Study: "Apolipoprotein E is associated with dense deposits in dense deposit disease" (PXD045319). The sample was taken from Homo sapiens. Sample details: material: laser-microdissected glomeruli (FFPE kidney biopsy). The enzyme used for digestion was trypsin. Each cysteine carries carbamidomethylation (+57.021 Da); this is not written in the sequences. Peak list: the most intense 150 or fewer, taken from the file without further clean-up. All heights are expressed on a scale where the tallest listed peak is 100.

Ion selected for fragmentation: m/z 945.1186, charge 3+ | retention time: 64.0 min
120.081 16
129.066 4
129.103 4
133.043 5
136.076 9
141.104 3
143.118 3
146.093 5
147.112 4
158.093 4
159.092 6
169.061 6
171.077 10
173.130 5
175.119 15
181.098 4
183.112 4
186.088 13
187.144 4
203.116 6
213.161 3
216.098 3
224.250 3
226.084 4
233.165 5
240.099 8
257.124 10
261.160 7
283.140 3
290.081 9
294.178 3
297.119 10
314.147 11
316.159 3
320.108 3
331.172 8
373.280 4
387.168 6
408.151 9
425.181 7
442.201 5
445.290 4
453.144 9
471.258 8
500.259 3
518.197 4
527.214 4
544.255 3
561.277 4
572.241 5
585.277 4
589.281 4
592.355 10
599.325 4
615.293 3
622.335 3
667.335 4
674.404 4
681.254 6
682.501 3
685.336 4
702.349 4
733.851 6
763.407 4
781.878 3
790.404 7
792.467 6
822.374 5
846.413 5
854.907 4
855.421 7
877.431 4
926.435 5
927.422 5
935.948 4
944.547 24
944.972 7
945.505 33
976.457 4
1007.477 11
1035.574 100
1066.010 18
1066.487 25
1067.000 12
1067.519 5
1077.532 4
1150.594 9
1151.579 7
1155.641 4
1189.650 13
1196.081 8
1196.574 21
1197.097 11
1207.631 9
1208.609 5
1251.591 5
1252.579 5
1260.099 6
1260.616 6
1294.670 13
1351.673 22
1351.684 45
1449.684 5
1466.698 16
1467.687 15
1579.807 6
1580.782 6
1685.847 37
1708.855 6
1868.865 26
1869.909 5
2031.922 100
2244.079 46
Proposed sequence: ANQQFLVYCEIDGSGNGW[+15.9949]TVFQKR (very weak)
Fragment annotation: immonium F = 120.081 | immonium C(cam) = 133.043 | immonium Y = 136.076 | a2 = 158.093 | immonium W = 159.092 | b2-NH3 = 169.061 | y1 = 175.119 | b2 = 186.088 | b3-NH3 = 297.119 | b3 = 314.147 | b4-NH3 = 425.181 | b4 = 442.201 | internal YCE = 453.144 | a5 = 561.277 | b5-NH3 = 572.241 | b5 = 589.281 | b6-NH3 = 685.336 | b6 = 702.349 | y14-H2O 2+ = 781.878 | y15-H2O 2+ = 846.413 | y15 2+ = 855.421 | y16-H2O 2+ = 926.435 | y18 2+ = 1066.487 | y9 = 1151.579 | y20 2+ = 1196.574 | y10 = 1208.609 | y21-H2O 2+ = 1251.591 | y21 2+ = 1260.616 | y13-H2O = 1449.684 | y14 = 1580.782